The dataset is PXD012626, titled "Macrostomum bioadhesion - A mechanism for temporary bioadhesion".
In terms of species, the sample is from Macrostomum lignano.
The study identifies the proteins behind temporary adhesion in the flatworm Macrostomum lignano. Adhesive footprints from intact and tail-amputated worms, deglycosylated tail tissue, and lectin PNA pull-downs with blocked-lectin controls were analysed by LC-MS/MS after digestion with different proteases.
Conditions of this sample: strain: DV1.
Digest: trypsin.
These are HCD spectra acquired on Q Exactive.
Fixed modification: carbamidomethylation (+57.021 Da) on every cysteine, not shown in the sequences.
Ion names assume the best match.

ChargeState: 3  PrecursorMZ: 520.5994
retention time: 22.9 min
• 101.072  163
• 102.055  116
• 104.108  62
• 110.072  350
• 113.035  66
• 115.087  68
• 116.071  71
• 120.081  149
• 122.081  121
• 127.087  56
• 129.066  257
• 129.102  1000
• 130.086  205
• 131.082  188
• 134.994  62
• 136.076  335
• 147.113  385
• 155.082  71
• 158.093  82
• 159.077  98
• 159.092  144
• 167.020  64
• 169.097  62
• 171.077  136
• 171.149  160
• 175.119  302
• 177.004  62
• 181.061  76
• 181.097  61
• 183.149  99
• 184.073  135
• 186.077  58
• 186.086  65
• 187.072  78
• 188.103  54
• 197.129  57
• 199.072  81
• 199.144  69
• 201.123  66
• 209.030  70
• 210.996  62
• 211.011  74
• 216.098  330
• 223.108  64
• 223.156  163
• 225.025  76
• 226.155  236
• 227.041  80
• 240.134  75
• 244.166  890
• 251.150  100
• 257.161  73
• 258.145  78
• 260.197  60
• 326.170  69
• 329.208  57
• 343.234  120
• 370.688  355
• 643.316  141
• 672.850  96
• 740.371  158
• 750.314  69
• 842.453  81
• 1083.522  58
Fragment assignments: {"y1 +K": 147.113, "y2 +P": 244.166, "y3 +V": 343.234, "y5++ +WK": 329.208, "y12++": 672.850, "b2 +TN": 216.098, "y1-H2O": 129.102, "y1-NH3": 130.086, "y2-H2O": 226.155, "b2-NH3": 199.072, "a2": 188.103, "imm. W": 159.092}
Possible peptides:
1. TNAGSKNDDWKVPK, 90%
Calculated mass: 1558.7740 Da
Error: +1.5 ppm
Cleavages seen: 5 of 13
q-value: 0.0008
Neutral mass: 1558.776 Da
Order not shown by the fragments: T1-N2, A3-D9, W10-K11